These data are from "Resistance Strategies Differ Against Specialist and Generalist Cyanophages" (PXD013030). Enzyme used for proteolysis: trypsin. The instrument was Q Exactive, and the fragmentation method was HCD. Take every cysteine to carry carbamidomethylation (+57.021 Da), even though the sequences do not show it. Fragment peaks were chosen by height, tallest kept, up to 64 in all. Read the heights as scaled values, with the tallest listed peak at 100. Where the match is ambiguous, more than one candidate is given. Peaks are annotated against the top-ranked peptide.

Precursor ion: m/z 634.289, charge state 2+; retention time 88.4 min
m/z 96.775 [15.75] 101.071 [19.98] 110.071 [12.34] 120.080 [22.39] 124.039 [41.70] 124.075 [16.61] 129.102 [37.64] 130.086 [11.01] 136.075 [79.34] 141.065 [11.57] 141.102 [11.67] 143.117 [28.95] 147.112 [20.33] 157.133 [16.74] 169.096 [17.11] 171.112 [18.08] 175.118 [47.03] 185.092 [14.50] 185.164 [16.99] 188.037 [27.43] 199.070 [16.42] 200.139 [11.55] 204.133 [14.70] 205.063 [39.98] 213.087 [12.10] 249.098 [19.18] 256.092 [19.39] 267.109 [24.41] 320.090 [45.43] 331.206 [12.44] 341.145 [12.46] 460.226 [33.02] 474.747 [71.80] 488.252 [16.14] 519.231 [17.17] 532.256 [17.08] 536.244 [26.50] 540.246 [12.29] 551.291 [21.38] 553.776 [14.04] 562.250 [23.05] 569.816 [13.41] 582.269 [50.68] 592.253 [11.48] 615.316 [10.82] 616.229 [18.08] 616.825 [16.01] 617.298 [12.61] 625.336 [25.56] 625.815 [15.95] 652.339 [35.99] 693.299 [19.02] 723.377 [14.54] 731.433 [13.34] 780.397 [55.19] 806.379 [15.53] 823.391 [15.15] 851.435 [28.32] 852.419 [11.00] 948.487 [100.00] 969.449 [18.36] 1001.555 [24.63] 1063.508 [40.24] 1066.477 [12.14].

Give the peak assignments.
y1+ 175.118 | y3+ 331.206 | y5+ 551.291 | y6+ 652.339 | y7+ 723.377 | y8+ 780.397 | y9+ 851.435 | y10+ 948.487 | y10++ 474.747 | y11+ 1063.508 | y11++ 532.256 | b2+ 205.063 | b3+ 320.090 | b2-CH4SO+ 141.065 | b3-CH4SO+ 256.092 | internal-PA-CO 141.102 | internal-PA 169.096 | internal-DP-CO 185.092 | internal-DP 213.087 | internal-DPAG 341.145 | immonium Y 136.075

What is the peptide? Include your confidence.
GM(ox)DPAGATGYGVR
Posterior probability: 99%

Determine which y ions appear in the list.
y1, y3, y5, y6, y7, y8, y9, y10 and y11.

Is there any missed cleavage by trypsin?
No missed cleavages.

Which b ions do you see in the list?
b2 and b3.